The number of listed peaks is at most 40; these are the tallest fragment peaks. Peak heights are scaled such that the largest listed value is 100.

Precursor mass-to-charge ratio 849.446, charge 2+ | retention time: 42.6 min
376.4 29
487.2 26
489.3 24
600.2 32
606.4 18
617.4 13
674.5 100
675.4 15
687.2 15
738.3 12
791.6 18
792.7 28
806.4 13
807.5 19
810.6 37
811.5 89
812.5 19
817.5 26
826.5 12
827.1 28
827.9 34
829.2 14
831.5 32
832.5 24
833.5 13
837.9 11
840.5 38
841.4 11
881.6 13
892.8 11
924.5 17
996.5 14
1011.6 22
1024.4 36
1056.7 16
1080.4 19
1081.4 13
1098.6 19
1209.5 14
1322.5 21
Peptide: C[Nethylmaleimide]EELSSLHGQLK[TMT6plex]
Estimated probability: 99%
Could also be: none found
Calculated mass: 1696.8657 Da
Intensity explained: 58%
Backbone bonds with an ion: 9 of 11
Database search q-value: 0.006
Neutral mass: 1696.877 Da
Order not shown by the fragments: C1-E3
Ions assigned:
ion	m/z
y1	376.4
b3	487.2
y2	489.3
b4	600.2
y9++	606.4
y3	617.4
y4	674.5
y4 isotope	675.4
b5	687.2
y5	811.5
y5 isotope	812.5
parent-H2O++	840.5
y6	924.5
a8	996.5
y7	1011.6
b8	1024.4
y8	1098.6
b10	1209.5
b11	1322.5

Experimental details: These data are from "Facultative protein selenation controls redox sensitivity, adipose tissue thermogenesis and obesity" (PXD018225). The analysed material came from Mus musculus. The proteins had been digested by trypsin. Acquisition: CID on LTQ Orbitrap Velos. Fragment masses are of low resolution, good to about 0.5 m/z.